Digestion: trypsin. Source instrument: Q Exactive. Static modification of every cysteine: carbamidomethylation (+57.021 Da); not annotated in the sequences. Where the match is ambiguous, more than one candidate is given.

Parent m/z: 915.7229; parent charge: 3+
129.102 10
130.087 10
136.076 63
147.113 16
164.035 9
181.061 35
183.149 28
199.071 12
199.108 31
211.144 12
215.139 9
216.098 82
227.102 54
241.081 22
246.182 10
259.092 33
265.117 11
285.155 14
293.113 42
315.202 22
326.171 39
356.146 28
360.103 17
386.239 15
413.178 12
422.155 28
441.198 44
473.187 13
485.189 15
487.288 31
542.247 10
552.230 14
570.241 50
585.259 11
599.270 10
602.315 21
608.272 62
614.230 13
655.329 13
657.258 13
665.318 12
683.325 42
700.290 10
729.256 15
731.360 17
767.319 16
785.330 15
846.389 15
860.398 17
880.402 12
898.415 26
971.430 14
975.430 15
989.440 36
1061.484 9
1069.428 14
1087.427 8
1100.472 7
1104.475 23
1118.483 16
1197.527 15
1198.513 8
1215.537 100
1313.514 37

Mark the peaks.
147.113 (y1 +K), 246.182 (y2 +V), 413.178 (y3 +S(+79.97)), 585.259 (y5 +TA), 700.290 (y6 +D), 1087.427 (y9 +EEE), 1313.514 (y11 +PE), 657.258 (y11 2+), 216.098 (b2 +SQ), 785.330 (b7), 898.415 (b8 +I), 1061.484 (b9 +Y), 129.102 (y1-H2O), 130.087 (y1-NH3), 315.202 (y3-H3PO4), 386.239 (y4-H3PO4), 487.288 (y5-H3PO4), 602.315 (y6-H3PO4), 731.360 (y7-H3PO4), 860.398 (y8-H3PO4), 989.440 (y9-H3PO4), 1118.483 (y10-H3PO4), 1215.537 (y11-H3PO4), 608.272 (y11-H3PO4 2+), 199.071 (b2-NH3), 767.319 (b7-H2O), 880.402 (b8-H2O), 285.155 (a3), 183.149 (internal-PI-CO), 199.108 (internal-PE-CO), 211.144 (internal-PI), 227.102 (internal-PE), 241.081 (internal-EE-H2O), 259.092 (internal-EE), 265.117 (internal-YE-CO), 293.113 (internal-YE), 326.171 (internal-PID), 356.146 (internal-PEE), 360.103 (internal-DDE), 422.155 (internal-YEE), 441.198 (internal-PIDD), 473.187 (internal-IDDE), 485.189 (internal-PEEE), 570.241 (internal-PIDDE), 614.230 (internal-PEEEE), 683.325 (internal-PIDDEI), 729.256 (internal-PEEEED), 136.076 (imm(Y))

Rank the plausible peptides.
SQPIDDEIYEELPEEEEDTAS(+79.97)VK, secure

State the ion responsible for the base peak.
The ion observed at m/z 1215.537 is y11-H3PO4. It represents the last 11 residues (PEEEEDTASVK), charge 1+ after loss of phosphoric acid.

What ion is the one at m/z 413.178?
Ion: y3. m/z: 413.178. Corresponds to the last 3 residues (SVK), charge 1+.

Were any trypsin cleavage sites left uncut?
Zero.

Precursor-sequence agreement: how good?
Since the calculated m/z is 915.7232, the error works out to -0.3 ppm.